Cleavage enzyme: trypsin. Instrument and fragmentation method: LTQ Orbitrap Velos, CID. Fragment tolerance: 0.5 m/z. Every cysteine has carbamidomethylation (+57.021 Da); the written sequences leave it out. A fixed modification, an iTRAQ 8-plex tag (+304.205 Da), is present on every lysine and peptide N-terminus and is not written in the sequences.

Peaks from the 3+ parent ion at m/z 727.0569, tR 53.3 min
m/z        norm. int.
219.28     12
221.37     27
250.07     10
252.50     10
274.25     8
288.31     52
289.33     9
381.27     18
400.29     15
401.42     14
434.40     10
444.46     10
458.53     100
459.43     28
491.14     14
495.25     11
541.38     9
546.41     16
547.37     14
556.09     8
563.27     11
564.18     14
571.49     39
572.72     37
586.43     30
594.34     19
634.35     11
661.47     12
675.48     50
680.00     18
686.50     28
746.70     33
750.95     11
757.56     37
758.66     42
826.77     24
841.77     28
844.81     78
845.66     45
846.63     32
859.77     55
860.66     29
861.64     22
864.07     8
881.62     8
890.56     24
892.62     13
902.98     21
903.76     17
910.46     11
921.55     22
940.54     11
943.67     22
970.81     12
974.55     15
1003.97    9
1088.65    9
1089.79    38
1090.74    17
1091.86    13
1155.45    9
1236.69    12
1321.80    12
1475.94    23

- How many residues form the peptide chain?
  Peptide length = 17 residues.

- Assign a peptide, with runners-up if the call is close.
    ELQALDDM(ox)VSADIGILR, 99%

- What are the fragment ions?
  458.53 (y4) | 859.77 (b5) | 288.31 (y2) | 675.48 (b3) | 571.49 (y5) | 1089.79 (b7) | 757.56 (y7) | 860.66 (b5 iso1) | 686.50 (y6) | 459.43 (y4 iso1) | 943.67 (y9) | 974.55 (b6) | 401.42 (y3) | 1236.69 (b8) | 434.40 (b1) | 864.07 (y16-H2O++)